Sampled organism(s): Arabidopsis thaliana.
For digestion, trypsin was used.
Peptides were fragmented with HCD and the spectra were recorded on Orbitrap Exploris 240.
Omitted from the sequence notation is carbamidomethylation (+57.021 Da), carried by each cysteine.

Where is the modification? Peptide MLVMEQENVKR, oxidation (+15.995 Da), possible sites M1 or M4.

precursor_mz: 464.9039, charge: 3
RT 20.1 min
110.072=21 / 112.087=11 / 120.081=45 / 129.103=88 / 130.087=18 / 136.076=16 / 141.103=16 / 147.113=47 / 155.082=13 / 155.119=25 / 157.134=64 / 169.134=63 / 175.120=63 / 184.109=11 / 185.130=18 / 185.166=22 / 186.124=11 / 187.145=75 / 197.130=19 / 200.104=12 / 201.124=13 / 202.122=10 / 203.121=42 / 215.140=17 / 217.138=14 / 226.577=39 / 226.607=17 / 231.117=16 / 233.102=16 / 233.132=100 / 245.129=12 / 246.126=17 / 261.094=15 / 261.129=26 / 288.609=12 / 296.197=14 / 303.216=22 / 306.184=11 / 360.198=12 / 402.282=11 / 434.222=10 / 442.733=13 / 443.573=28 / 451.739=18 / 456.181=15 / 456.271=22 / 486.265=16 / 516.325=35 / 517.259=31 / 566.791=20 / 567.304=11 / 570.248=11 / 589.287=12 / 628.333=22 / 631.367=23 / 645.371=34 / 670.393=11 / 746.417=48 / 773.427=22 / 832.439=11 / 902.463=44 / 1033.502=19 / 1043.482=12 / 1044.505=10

Evidence: b(2) at 261.129, y(8)²⁺ at 517.259 and y(9)²⁺ at 566.791. Fits M1. Does not fit M4. Modified at M1: M(ox)LVMEQENVKR.

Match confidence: 99%
Annotated peaks:
- 233.132: a(2)
- 175.120: y(1)
- 902.463: y(7)
- 516.325: y(4)
- 645.371: y(5)
- 517.259: y(8)²⁺
- 443.573: precursor-CH4SO³⁺
- 261.129: b(2)
- 628.333: y(5)-NH3
- 303.216: y(2)
- 773.427: y(6)
- 566.791: y(9)²⁺
- 197.130: b(2)-CH4SO
- 1033.502: y(8)
- 451.739: y(7)²⁺
- 296.197: b(3)-CH4SO
- 442.733: y(7)-H2O²⁺
- 360.198: b(3)
- 112.087: imm. R-NH3
- 402.282: y(3)